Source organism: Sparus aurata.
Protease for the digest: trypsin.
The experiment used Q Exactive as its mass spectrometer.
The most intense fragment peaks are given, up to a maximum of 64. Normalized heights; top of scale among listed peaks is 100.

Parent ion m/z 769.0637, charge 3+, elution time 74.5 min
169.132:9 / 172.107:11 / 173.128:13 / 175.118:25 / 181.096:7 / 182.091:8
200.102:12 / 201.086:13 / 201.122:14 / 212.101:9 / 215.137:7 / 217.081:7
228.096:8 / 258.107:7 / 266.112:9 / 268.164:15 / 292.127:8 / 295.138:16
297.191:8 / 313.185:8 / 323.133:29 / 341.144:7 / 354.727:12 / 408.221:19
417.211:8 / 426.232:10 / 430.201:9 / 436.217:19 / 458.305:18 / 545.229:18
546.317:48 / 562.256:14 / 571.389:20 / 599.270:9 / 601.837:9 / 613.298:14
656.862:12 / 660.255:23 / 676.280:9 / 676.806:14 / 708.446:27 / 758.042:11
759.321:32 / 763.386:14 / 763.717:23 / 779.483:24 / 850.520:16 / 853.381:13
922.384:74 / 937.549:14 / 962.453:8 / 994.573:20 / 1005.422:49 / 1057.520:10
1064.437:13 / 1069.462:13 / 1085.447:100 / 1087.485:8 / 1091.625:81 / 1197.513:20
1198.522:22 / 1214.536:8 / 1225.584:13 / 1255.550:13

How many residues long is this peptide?
The peptide is 21 residues long.

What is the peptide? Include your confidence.
QAIEHYQSEQPGSAAHLALVR
Certainty: almost certain, 99%

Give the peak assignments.
172.107	a2
175.118	y1
182.091	b2-H2O
200.102	b2
313.185	b3
354.727	y6^2
458.305	y4
546.317	y11^2
562.256	b5-NH3
571.389	y5
601.837	y12-NH3^2
708.446	y6
763.386	precursor-NH3^3
763.717	precursor-NH3^3 iso1
779.483	y7
850.520	y8
853.381	b7-NH3
937.549	y9
994.573	y10
1057.520	b20-NH3^2
1091.625	y11
1197.513	b10-NH3
1198.522	b10-NH3 iso1
1214.536	b10